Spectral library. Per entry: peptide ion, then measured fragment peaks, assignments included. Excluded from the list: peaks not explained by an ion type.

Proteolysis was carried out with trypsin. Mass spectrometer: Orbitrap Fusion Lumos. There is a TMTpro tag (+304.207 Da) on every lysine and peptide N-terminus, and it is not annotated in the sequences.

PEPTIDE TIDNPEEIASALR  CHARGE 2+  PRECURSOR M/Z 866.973
305.215 30 whole tag
406.261 20 b1
630.396 36 y6
634.374 44 b3
748.414 23 b4
857.972 20 p-18^2
974.518 19 b6
985.531 40 y9
1082.543 16 y10-17
1099.571 100 y10
1214.596 21 y11
Confidence in the match: almost certain

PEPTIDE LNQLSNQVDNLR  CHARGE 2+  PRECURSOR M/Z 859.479
175.118 21 y1
271.176 6 y2-17
288.202 8 y2
305.214 14 whole tag
385.218 11 y3-17
390.303 19 a1
402.245 100 y3
418.298 34 b1
500.246 4 y4-17
517.272 12 y4
532.340 13 b2
616.340 4 y5
632.404 4 a3
660.399 24 b3
744.398 7 y6
745.487 8 a4
773.483 26 b4
841.414 6 y7-17
850.470 21 p-18^2
850.964 44 p-17^2
945.473 30 y8
974.560 9 b6
1058.557 20 y9
1102.619 11 b7
1169.588 5 y10-17
1186.618 18 y10
1201.678 5 b8
1282.654 4 y11-18
1283.626 12 y11-17
1299.682 4 b9-17
1300.658 51 y11
1316.714 13 b9
1430.750 5 b10
Confidence in the match: almost certain

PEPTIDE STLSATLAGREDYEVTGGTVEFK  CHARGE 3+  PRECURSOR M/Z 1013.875
305.213 27 whole tag
392.245 50 b1
451.319 63 y1
493.294 21 b2
598.386 86 y2
606.379 29 b3
693.411 17 b4
709.425 19 y3-18
727.429 49 y3
753.907 100 b12^2
764.447 25 b5
826.499 35 y4
865.486 17 b6
899.956 68 b14^2
949.499 33 b15^2
984.570 16 y6
1000.018 35 b16^2
1007.872 75 p-18^3
1041.587 19 y7
1107.558 36 b19^2
1142.629 44 y8
1157.092 18 b20^2
1174.110 23 y19^2
1221.621 69 b21^2
1295.151 20 b22^2
1533.813 24 y11
Confidence in the match: almost certain